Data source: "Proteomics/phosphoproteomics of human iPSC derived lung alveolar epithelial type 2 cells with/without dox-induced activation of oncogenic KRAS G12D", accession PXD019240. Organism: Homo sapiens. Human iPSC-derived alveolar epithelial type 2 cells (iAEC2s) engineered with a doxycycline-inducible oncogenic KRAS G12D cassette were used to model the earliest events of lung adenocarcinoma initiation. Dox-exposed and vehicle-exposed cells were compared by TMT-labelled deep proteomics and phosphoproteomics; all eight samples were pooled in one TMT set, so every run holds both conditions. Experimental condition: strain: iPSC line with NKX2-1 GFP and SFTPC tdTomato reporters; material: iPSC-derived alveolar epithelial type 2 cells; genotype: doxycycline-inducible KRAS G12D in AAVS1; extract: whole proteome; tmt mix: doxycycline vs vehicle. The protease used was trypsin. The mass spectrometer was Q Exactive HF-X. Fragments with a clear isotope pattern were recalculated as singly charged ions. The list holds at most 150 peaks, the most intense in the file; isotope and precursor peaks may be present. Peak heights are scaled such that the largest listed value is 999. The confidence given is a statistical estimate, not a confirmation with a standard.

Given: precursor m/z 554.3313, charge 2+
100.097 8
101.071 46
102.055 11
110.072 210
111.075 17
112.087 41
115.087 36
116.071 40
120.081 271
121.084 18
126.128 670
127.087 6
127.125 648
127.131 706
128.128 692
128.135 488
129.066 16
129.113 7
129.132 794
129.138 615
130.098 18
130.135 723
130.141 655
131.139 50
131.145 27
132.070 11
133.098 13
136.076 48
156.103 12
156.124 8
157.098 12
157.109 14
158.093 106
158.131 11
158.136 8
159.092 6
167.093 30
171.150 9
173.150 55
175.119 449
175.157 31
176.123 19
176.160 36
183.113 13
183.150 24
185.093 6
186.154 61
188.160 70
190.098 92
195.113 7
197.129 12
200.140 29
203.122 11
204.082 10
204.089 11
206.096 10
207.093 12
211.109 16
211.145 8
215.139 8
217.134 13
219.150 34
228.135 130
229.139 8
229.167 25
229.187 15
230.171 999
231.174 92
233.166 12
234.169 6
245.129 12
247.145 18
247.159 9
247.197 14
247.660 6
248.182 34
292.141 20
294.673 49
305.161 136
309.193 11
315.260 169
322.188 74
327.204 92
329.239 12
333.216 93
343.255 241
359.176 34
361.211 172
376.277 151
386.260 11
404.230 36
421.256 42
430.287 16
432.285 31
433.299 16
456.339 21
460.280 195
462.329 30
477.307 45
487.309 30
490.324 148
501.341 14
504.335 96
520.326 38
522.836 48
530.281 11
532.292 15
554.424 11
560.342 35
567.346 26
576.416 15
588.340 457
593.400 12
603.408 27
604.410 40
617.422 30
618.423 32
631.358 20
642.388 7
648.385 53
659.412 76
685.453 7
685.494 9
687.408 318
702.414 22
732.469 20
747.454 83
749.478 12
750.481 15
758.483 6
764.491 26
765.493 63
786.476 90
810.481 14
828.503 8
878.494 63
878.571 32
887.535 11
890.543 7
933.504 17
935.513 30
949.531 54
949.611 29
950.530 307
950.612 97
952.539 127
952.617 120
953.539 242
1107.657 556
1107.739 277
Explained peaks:
175.12  y1 +R
322.19  y2 +F
421.26  y3 +V
520.33  y4 +V
648.39  y5 +Q
747.45  y6 +V
361.21  b1 +(+229.16)-M
460.28  b2 +V
588.34  b3 +Q
687.41  b4 +V
786.48  b5 +V
157.11  y1-H2O
158.09  y1-NH3
305.16  y2-NH3
404.23  y3-NH3
631.36  y5-NH3
333.22  a1
432.29  a2
560.34  a3
659.41  a4
758.48  a5
1107.66  precursor
327.20  VQV internal
101.07  imm(Q)
112.09  imm(R-NH3)
120.08  imm(F)
129.11  imm(R)
230.17  tag ion
126.13  tag reporter
127.13  tag reporter
127.13  tag reporter
128.13  tag reporter
128.14  tag reporter
129.13  tag reporter
129.14  tag reporter
130.14  tag reporter
130.14  tag reporter
131.14  tag reporter
131.15  tag reporter
121.08  imm(F)+i
176.12  y1+i
231.17  tag ion+i
First choice: (+229.16)-MVQVVFR - 99%
Modifications: a TMT 6/10/11-plex tag on the N-terminus
Molecular formula: C48[13C]4H87N12[15N]O11S
Bond coverage: 6 of 6
From protein: Lysophosphatidic acid phosphatase type 6 (ACP6, Q9NPH0)
Location: 52-58
Organism: Homo sapiens
Observed mass: 1106.648 Da